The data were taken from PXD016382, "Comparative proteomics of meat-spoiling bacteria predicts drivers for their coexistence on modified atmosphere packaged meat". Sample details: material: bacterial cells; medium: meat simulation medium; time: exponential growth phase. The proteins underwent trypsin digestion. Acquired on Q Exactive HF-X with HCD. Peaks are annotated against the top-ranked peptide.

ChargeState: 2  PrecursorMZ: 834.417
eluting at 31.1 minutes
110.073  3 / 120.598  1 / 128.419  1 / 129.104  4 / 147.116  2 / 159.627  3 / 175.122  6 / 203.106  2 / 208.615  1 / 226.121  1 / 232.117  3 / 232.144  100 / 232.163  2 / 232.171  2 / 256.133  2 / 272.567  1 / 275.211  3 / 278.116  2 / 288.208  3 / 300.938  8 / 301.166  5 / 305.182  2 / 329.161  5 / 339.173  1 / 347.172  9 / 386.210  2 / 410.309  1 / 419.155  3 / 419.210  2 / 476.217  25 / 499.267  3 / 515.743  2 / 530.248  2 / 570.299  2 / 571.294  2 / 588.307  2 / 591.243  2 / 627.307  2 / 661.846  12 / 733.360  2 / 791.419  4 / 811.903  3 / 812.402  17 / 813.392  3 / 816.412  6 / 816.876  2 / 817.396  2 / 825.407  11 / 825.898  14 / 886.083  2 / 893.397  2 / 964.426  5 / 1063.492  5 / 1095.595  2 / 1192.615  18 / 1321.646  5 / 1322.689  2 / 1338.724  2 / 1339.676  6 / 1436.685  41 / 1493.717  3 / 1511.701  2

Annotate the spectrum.
175.12	y1 +R
232.14	y2 +G
347.17	y3 +N[Deamidated]
476.22	y4 +E
591.24	y5 +D
733.36	y13++
203.11	b2 +TT
588.31	b6
1192.62	b11
1321.65	b12 +E
1436.69	b13 +N[Deamidated]
1493.72	b14 +G
329.16	y3-H2O
893.40	y7-NH3
964.43	y8-NH3
1063.49	y9-NH3
256.13	b3-H2O
570.30	b6-H2O
825.41	p-H2O++
825.90	p-NH3++
386.21	ATNV internal

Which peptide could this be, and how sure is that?
TTATNVVAYRDEN[Deamidated]GR [firm]

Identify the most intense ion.
Peak m/z 232.144 -> y2: the last 2 residues (GR), charge 1+.

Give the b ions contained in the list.
b2, b6, b11, b12, b13 and b14.

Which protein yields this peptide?
RNA-binding transcriptional accessory protein (CKN69_05935, A0A2R8A344, Carnobacterium divergens), residues 514 to 528; it is shared, with other genes numbering 2.

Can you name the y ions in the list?
y1, y2, y3, y4, y5 and y13.